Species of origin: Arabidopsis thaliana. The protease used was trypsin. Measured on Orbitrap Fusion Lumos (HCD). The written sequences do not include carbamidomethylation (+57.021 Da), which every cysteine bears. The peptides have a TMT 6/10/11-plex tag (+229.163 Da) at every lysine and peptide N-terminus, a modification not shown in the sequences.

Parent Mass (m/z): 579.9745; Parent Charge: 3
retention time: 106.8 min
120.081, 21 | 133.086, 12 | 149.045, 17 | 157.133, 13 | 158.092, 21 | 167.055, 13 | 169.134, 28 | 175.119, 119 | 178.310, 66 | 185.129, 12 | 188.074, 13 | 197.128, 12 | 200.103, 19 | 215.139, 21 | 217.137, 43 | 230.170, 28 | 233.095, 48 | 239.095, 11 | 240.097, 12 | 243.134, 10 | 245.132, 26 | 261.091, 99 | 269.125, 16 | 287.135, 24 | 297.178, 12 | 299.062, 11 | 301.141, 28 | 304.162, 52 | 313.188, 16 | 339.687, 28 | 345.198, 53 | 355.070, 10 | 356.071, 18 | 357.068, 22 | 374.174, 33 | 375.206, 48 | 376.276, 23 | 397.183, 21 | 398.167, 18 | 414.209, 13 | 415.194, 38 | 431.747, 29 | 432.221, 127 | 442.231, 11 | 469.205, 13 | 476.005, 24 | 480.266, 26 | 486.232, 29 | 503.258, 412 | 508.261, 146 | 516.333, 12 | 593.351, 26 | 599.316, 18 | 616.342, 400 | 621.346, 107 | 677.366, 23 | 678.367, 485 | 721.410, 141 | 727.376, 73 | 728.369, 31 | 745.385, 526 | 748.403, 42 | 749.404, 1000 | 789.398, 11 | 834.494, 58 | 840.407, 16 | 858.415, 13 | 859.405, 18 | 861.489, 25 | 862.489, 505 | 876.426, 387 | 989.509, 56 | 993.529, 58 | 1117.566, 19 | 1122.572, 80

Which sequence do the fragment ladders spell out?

Precursor m/z = 579.9745, charge = 3+, neutral mass = 1736.902 Da.

y series, C-terminal end first, starting from the mass of water plus a proton (19.018):
y1 175.119: +156.101 = R
y2 304.162: +129.043 = E
y3 432.221: +128.059 = Q
y4 503.258: +71.037 = A
y5 616.342: +113.084 = L/I
y6 745.385: +129.043 = E
y7 876.426: +131.041 = M
y8 989.509: +113.083 = L/I
y? 1117.566: +128.057 = a gap that could be Q, or A + G
Final y -> MH+: 620.34 = a gap, left open

With a proton (1.007) as the starting point, the b ladder from the N-terminus reads:
b1 345.198: +344.191 = D with the terminal +229.16
b2 508.261: +163.063 = Y
b3 621.346: +113.085 = L/I
b4 678.367: +57.021 = G
b5 749.404: +71.037 = A
b6 862.489: +113.085 = L/I
b7 993.529: +131.040 = M
b8 1122.572: +129.043 = E

The match is the peptide DYIGALMELAQER. Its calculated mass is 1736.897 Da. These steps cannot tell L from I.

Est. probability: 99%
Peak annotations: 175.119 (y1), 304.162 (y2), 432.221 (y3), 503.258 (y4), 616.342 (y5), 745.385 (y6), 876.426 (y7), 989.509 (y8), 1117.566 (y10), 345.198 (b1), 508.261 (b2), 621.346 (b3), 678.367 (b4), 749.404 (b5), 862.489 (b6), 993.529 (b7), 1122.572 (b8), 158.092 (y1-NH3), 287.135 (y2-NH3), 414.209 (y3-H2O), 415.194 (y3-NH3), 486.232 (y4-NH3), 599.316 (y5-NH3), 727.376 (y6-H2O), 858.415 (y7-H2O), 859.405 (y7-NH3), 480.266 (a2), 593.351 (a3), 721.410 (a5), 834.494 (a6), 157.133 (AL-CO internal), 185.129 (AL internal), 200.103 (AQ internal), 215.139 (EL-CO internal), 217.137 (LM-CO internal), 233.095 (ME-CO internal), 243.134 (EL internal), 245.132 (LM internal), 261.091 (ME internal), 313.188 (LAQ internal), 374.174 (LME internal), 442.231 (ELAQ internal), 230.170 (whole tag)